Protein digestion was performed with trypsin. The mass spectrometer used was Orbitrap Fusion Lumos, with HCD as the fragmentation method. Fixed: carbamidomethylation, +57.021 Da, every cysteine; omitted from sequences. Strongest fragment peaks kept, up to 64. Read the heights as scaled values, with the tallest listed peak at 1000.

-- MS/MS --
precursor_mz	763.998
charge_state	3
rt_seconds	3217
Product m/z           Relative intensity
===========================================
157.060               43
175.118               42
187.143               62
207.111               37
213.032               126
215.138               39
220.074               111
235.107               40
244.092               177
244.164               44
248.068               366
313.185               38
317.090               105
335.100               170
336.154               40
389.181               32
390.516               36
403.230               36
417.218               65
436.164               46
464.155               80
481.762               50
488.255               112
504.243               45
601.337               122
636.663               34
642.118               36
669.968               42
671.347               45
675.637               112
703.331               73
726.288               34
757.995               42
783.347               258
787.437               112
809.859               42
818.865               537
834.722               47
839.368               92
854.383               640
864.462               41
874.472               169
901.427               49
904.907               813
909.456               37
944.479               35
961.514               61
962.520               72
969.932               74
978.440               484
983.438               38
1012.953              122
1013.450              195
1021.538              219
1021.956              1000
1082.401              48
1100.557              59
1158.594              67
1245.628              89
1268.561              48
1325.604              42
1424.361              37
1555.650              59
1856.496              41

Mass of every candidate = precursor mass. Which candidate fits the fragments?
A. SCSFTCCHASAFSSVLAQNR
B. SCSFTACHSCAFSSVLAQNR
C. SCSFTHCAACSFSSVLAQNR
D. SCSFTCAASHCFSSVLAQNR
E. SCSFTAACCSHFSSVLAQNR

Answer: E
Matching the b and y ions to the spectrum gives 13 for A, 14 for B, 13 for C, 14 for D and 18 for E.

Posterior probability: 0.99
Ions assigned:
* 1021.956 = y18++
* 904.907 = y16++
* 854.383 = y15++
* 818.865 = y14++
* 978.440 = y17++
* 248.068 = b2+
* 783.347 = y13++
* 1021.538 = y9+
* 1013.450 = y18-NH3++
* 335.100 = b3+
* 874.472 = y8+
* 1012.953 = y18-H2O++
* 601.337 = y5+
* 787.437 = y7+
* 488.255 = y4+
* 220.074 = a2+
* 317.090 = b3-H2O+
* 1245.628 = y11+
* 464.155 = b4-H2O+
* 969.932 = y17-NH3++
* 703.331 = y12++
* 1158.594 = y10+
* 417.218 = y3+
* 809.859 = y14-H2O++
* 175.118 = y1+
* 757.995 = prec-H2O+++
* 336.154 = int(SFT)
* 235.107 = int(SF)
* 313.185 = int(LAQ)
* 207.111 = int(SF-CO)